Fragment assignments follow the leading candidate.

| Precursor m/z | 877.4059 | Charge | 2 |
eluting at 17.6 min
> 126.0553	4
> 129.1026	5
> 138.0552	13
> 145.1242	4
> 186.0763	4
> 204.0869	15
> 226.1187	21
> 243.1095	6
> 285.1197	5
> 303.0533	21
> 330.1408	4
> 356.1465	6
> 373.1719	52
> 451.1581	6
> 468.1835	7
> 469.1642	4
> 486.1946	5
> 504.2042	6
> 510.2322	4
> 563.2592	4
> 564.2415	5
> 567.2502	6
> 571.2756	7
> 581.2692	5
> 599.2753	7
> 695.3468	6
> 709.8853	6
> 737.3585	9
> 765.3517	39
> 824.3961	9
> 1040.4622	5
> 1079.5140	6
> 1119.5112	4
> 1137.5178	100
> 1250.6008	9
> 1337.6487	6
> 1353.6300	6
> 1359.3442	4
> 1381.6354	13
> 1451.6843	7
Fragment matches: 373.17 = y3; 510.23 = y4; 567.25 = y5; 695.35 = y6; 824.40 = y7; 1040.46 = y9; 1137.52 = y10; 1250.60 = y11; 1337.65 = y12; 1451.68 = y14; 504.20 = b6; 1381.64 = b14; 356.15 = y3-NH3; 1119.51 = y10-H2O; 285.12 = b3-H2O; 486.19 = b6-H2O; 599.28 = b7-H2O; 226.12 = internal PQ; 243.11 = internal QGG; 330.14 = internal SQGG; 571.28 = internal PSEEK
Likeliest peptide: SSQGGSLPSEEKGHPQE 99%
Elemental formula: C71H112N22O30
Bond coverage: 10 of 16
Protein: Secretogranin-1 (CHGB, P05060)
Protein positions: 293-309
Measured neutral mass: 1752.797 Da
Residues the ladder does not order: S1-Q3, S9-E10, P15-E17

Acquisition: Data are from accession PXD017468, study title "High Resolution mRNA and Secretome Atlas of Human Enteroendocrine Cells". The material is from Homo sapiens. Recorded for this sample: material: organoid conditioned medium; treatment: forskolin; dose: 10 µM; time: 24 h secretion after 5 days differentiation; extract: 10 kDa filtrate, endogenous peptides. The proteins had been digested by trypsin. Fragmentation: HCD; instrument: Q Exactive HF.